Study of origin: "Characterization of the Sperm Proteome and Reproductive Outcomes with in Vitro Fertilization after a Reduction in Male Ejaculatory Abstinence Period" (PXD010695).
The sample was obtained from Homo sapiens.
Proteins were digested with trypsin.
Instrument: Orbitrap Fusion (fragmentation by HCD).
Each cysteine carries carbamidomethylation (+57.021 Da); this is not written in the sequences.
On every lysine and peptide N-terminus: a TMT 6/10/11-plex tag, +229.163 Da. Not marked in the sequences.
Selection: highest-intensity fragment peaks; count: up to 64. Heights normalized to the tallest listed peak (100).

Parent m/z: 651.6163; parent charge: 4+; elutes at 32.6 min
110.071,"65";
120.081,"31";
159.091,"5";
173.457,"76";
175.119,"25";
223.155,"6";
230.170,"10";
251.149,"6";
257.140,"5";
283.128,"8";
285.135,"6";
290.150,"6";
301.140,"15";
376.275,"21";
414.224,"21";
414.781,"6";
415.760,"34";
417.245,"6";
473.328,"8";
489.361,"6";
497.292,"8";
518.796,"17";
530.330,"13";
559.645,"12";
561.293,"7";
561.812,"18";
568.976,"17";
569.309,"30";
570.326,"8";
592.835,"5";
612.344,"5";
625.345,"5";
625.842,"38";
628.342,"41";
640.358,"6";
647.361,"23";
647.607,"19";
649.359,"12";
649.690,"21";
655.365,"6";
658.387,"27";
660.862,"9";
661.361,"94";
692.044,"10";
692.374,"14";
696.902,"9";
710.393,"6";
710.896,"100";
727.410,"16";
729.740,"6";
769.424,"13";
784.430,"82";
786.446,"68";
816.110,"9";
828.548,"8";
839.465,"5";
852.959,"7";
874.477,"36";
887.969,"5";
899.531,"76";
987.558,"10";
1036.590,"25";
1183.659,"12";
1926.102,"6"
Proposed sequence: KQDYEQAVFHLQQLLER
Reliability: 0.99
Other possibilities: none in contention
Elemental formula: C112[13C]8H189N29[15N]2O33
Precursor mass error: +3.4 ppm
Bonds covered: 13 of 16
Species: Homo sapiens
Neutral mass: 2602.436 Da
Fragment assignments: {"immonium H": 110.071, "immonium F": 120.081, "y1": 175.119, "internal HL-CO": 223.155, "cleaved tag": 230.170, "internal HL": 251.149, "internal FH-CO": 257.140, "internal FH": 285.135, "b3^2": 415.760, "y3": 417.245, "b4^2": 497.292, "y8^2": 518.796, "y4": 530.330, "b5^2": 561.812, "b10^3": 568.976, "b10^3 M+1": 569.309, "b6^2": 625.842, "precursor-NH3^4": 647.361, "precursor-NH3^4 M+1": 647.607, "b12^3": 649.359, "b12^3 M+1": 649.690, "y5": 658.387, "b7^2": 661.361, "b13^3": 692.044, "b13^3 M+1": 692.374, "b8^2": 710.896, "b14^3": 729.740, "y6-NH3": 769.424, "b9^2": 784.430, "y6": 786.446, "b10^2": 852.959, "y7": 899.531, "y8": 1036.590, "y9": 1183.659}